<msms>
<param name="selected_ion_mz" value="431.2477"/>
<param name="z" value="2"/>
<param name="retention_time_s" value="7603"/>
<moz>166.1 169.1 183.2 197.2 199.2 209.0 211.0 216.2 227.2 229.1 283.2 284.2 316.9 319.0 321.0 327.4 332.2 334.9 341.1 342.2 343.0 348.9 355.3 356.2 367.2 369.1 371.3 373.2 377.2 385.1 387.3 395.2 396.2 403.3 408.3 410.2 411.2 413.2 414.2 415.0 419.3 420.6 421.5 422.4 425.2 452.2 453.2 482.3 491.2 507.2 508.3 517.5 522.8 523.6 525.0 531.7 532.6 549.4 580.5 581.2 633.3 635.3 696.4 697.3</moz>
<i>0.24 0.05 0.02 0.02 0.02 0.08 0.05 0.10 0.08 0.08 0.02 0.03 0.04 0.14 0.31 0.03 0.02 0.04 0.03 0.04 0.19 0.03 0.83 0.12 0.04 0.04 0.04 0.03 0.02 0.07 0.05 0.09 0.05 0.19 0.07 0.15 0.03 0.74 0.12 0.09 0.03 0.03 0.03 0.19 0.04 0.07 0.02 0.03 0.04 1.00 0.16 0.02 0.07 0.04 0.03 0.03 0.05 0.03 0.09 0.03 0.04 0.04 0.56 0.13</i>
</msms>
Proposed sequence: ILQPPFF, firm, 99%
Modified residues: none
Share of listed intensity explained: 51%
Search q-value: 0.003
Measured neutral mass: 860.481 Da
Cleavage: one end was not made by the enzyme
Assigned peaks: y1 at 166.1; a2 at 199.2; b2 at 227.2; b3 at 355.3; b3 13C at 356.2; y3 at 410.2; y3 13C at 411.2; parent-18^2 at 422.4; b4 at 452.2; b4 13C at 453.2; y4 at 507.2; y4 13C at 508.3; b5 at 549.4; y5 at 635.3; b6 at 696.4; b6 13C at 697.3

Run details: Derived from Homo sapiens. Immunoprecipitation with anti-THP+EHP antibody; urea denaturation, TCEP reduction, chloroacetamide alkylation, PNGase F deglycosylation, trypsin/LysC or chymotrypsin digestion, C18 cleanup; Orbitrap Fusion Lumos (CID or EThcD) or Exploris 480 with FAIMS. Experimental condition: method: Orbitrap Fusion Lumos, chymotrypsin digest, CID. Protein digestion was performed with chymotrypsin. Fragmentation method: CID. Expect fragment mass errors of up to 0.5 m/z.